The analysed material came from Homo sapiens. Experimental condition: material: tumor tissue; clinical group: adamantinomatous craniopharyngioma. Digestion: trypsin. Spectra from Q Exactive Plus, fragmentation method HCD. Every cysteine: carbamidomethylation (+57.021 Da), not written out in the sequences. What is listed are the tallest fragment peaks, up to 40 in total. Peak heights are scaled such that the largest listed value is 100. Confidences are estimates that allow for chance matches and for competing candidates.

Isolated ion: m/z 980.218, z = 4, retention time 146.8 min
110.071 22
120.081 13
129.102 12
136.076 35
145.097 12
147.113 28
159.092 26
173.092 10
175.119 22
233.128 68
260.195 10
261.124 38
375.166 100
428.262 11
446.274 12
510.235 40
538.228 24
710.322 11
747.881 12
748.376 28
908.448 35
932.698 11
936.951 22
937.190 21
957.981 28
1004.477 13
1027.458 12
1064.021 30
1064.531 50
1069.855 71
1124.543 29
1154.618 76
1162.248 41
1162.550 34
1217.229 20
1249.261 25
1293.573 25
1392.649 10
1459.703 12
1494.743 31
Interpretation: ATPYNYPVPVRDDGN(+0.98)MPDVPSHPQDPQGPSLEWLK, 0.20; alternatively ATPYNYPVPVRDDGNMPDVPSHPQDPQGPSLEWLK with an M+1 precursor, 0.15
Precursor neutral mass: 3916.843 Da
Peak annotations for the leading candidate:
| m/z | ion |
|---|---|
| 147.113 | y1+ |
| 260.195 | y2+ |
| 446.274 | y3+ |
| 1154.618 | y10+ |
| 1494.743 | y13+ |
| 747.881 | y13++ |
| 908.448 | y16++ |
| 957.981 | y17++ |
| 1064.021 | y19++ |
| 1124.543 | y30+++ |
| 1162.550 | y31+++ |
| 1249.261 | y33+++ |
| 937.190 | y33++++ |
| 173.092 | b2+ |
| 710.322 | b6+ |
| 129.102 | y1-H2O+ |
| 428.262 | y3-H2O+ |
| 145.097 | a2+ |
| 233.128 | internal-PY-CO |
| 261.124 | internal-PY |
| 375.166 | internal-PYN |
| 538.228 | internal-PYNY |
| 110.071 | immonium H |
| 136.076 | immonium Y |
| 159.092 | immonium W |
| 1064.531 | y19++ isotope |